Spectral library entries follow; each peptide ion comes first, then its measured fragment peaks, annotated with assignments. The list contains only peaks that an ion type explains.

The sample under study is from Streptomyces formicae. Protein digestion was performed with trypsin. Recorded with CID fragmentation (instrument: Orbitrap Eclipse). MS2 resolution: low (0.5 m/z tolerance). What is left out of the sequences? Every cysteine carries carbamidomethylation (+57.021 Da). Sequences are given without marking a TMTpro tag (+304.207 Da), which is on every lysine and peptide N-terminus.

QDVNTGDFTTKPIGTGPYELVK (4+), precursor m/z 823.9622
(451.3, 51.6) = y1
(452.3, 6.6) = y1+i
(550.4, 41.0) = y2
(551.4, 9.9) = y2+i
(663.4, 10.8) = y3
(739.5, 18.3) = y11²⁺
(792.6, 7.9) = y4
(908.5, 100.0) = b11²⁺
(1014.0, 17.0) = b13²⁺
(1034.5, 7.0) = b7
(1121.1, 8.9) = b16²⁺
(1163.6, 14.8) = b8-H2O
(1164.6, 11.2) = b8-H2O+i
(1477.8, 14.8) = y11
(1478.8, 15.0) = y11+i
Est. probability: 0.99

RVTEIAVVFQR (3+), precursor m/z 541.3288
(175.0, 14.1) = y1
(395.7, 61.5) = b4²⁺
(450.2, 35.5) = y3
(488.3, 74.0) = b6²⁺
(535.6, 85.2) = parent-H2O³⁺
(549.3, 25.5) = y4
(587.3, 100.0) = b8²⁺
(648.4, 35.9) = y5
(660.4, 47.6) = b9²⁺
(719.5, 29.4) = y6
(724.4, 35.0) = b10²⁺
(773.4, 27.4) = b4-NH3
(832.5, 33.7) = y7
Est. probability: 0.99

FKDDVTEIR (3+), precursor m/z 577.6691
(175.1, 5.6) = y1
(288.2, 42.5) = y2
(500.8, 10.5) = b3²⁺
(557.8, 32.4) = b4²⁺
(617.3, 12.0) = y5
(618.4, 5.9) = y5+i
(657.9, 4.4) = b6²⁺
(722.8, 100.0) = b7²⁺
(732.3, 6.2) = y6
(779.3, 18.1) = b8²⁺
Est. probability: 0.98

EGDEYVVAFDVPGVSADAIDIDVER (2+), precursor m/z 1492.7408
(606.3, 28.6) = b3
(607.3, 10.3) = b3+i
(631.4, 26.3) = y5
(735.4, 17.0) = b4
(736.4, 7.6) = b4+i
(898.4, 33.2) = b5
(899.4, 22.5) = b5+i
(930.5, 44.3) = y8
(997.5, 61.4) = b6
(1096.6, 74.7) = b7
(1167.5, 46.9) = b8
(1203.6, 23.6) = y11
(1314.7, 23.3) = b9
(1359.7, 11.3) = y13
(1429.7, 92.3) = b10
(1456.8, 100.0) = y14
(1528.8, 45.9) = b11
(1538.8, 7.4) = y15-NH3
(1555.8, 53.0) = y15
(1670.8, 16.4) = y16
(1817.9, 12.9) = y17
(1888.9, 14.3) = y18
(1987.9, 8.0) = y19
Est. probability: 0.99

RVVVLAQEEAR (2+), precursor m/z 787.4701
(246.1, 18.3) = y2
(375.2, 10.7) = y3
(461.3, 9.9) = b1
(532.3, 3.9) = a2
(560.4, 3.3) = b2
(632.3, 3.4) = y5
(642.5, 3.9) = b3-NH3
(659.5, 3.7) = b3
(665.0, 26.8) = b9²⁺
(700.4, 20.5) = b10²⁺
(703.3, 5.3) = y6
(741.5, 7.0) = b4-NH3
(758.5, 7.9) = b4
(778.4, 36.6) = parent-H2O²⁺
(816.5, 4.7) = y7
(854.6, 3.1) = b5-NH3
(871.6, 8.7) = b5
(942.6, 8.1) = b6
(1014.5, 12.1) = y9
(1070.7, 7.3) = b7
(1113.6, 31.7) = y10
(1114.6, 5.1) = y10+i
(1171.7, 5.6) = a8
(1199.7, 32.5) = b8
(1200.7, 4.7) = b8+i
(1300.7, 11.2) = a9
(1311.7, 5.3) = b9-NH3
(1328.8, 100.0) = b9
(1329.7, 11.3) = b9+i
(1371.8, 6.0) = a10
(1399.7, 38.2) = b10
(1400.7, 13.1) = b10+i
Est. probability: 0.99